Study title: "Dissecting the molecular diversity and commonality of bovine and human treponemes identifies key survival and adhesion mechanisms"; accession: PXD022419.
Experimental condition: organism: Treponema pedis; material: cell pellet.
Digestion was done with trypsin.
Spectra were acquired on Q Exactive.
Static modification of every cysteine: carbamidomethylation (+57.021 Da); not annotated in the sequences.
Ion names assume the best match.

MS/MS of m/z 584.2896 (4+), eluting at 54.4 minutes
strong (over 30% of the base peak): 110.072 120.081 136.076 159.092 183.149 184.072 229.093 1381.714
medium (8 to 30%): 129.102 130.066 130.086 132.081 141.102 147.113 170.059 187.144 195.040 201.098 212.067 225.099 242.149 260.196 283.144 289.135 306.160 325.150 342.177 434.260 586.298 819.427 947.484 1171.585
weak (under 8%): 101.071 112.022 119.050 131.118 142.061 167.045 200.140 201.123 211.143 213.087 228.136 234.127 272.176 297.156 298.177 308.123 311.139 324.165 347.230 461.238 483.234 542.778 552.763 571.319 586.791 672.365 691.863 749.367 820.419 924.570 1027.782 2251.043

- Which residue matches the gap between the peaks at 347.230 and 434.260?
  A residue mass of 87.032, that of serine (S), matches the observed gap of 87.030.

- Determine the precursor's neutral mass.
  The expression (m/z − 1.00728) × 4 evaluates to 2333.129 Da.

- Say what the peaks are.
  147.113 (y1) | 260.196 (y2) | 347.230 (y3) | 434.260 (y4) | 571.319 (y5) | 672.365 (y6) | 819.427 (y7) | 947.484 (y8) | 542.778 (y9^2) | 1171.585 (y10) | 586.298 (y10^2) | 1381.714 (y12) | 461.238 (y12^3) | 229.093 (b2) | 342.177 (b3) | 129.102 (y1-H2O) | 130.086 (y1-NH3) | 212.067 (b2-NH3) | 324.165 (b3-H2O) | 325.150 (b3-NH3) | 201.098 (a2) | 183.149 (internal PI-CO) | 200.140 (internal NL-CO) | 201.123 (internal IS) | 211.143 (internal PI) | 213.087 (internal DP) | 225.099 (internal SH) | 228.136 (internal NL) | 283.144 (internal FY-CO) | 298.177 (internal PIS) | 311.139 (internal FY) | 101.071 (immonium Q) | 110.072 (immonium H) | 120.081 (immonium F) | 136.076 (immonium Y) | 159.092 (immonium W)

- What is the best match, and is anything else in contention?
  NNLWFYDPISHQFTHSSIK (99%)

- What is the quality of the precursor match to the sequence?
  That is an error of +2.7 ppm, since the calculated m/z is 584.2880.

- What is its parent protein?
  Uncharacterized protein TP-0789 domain-containing protein (TPE_1911, S5ZVP8, Treponema pedis), residues 97 to 115.

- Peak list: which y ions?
  y1, y2, y3, y4, y5, y6, y7, y8, y9, y10 and y12.